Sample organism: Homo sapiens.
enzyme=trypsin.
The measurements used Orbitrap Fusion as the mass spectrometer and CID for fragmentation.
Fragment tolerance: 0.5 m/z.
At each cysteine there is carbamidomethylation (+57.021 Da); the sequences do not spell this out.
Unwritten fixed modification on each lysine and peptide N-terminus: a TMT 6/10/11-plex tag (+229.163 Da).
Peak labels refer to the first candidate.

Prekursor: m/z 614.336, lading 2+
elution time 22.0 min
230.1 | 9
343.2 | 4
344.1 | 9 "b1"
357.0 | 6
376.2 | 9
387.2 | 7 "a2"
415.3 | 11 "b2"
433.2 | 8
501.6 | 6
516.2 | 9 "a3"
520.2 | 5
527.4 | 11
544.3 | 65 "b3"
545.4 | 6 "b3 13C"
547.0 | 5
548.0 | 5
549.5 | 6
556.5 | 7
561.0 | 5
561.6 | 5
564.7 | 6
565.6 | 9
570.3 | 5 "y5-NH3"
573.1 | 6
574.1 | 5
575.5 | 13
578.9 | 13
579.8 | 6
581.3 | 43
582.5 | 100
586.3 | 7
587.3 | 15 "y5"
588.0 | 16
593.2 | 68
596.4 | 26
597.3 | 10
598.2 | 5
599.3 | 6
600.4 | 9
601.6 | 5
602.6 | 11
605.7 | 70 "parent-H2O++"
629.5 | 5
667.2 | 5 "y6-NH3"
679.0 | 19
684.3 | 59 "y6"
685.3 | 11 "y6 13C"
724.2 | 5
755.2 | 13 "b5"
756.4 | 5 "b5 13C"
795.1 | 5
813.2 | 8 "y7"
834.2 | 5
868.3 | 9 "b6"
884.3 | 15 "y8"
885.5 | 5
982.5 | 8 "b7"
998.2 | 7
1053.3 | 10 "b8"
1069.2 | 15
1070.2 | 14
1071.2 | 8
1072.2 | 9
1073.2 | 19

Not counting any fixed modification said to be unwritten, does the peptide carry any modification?
None.

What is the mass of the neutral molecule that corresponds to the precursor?
From (m/z − 1.00728) × 2 we get 1226.657 Da.

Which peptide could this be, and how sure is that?
NAEPNINAR (confident)